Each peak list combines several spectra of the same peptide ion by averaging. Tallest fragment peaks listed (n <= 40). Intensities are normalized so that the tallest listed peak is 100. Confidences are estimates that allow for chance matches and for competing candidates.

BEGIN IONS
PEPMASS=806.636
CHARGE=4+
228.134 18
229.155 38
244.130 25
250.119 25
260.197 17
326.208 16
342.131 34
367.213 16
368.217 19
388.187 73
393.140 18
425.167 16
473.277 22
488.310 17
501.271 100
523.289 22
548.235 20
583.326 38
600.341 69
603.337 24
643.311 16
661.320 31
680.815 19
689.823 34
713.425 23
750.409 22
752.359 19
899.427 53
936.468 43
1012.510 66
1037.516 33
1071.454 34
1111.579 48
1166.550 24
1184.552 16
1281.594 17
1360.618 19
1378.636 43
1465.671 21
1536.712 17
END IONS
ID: TIYDSVYNDLINYLASPDETEGFDDLIK (good)
Mods: none | Molecular formula: C145H215N31O52 | Calculated mass: 3222.5132 Da | Share of listed intensity explained: 39% | Bond coverage: 13 of 27 | Residues the ladder does not order: T1-D9, I11-L14, E21-G22, D25-L26, I27-K28
Fragment annotation:
ion	m/z
y2	260.197
y4	488.310
y5	603.337
y6	750.409
y8	936.468
y9	1037.516
y10	1166.550
y11	1281.594
y12	1378.636
y12^2+	689.823
y13	1465.671
y14	1536.712
b9	1071.454
b10	1184.552
y12-H2O	1360.618
y12-H2O^2+	680.815
b6-H2O	661.320
PDE internal	342.131
YND internal	393.140

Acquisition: The material is from Escherichia coli. Fragmentation type: HCD.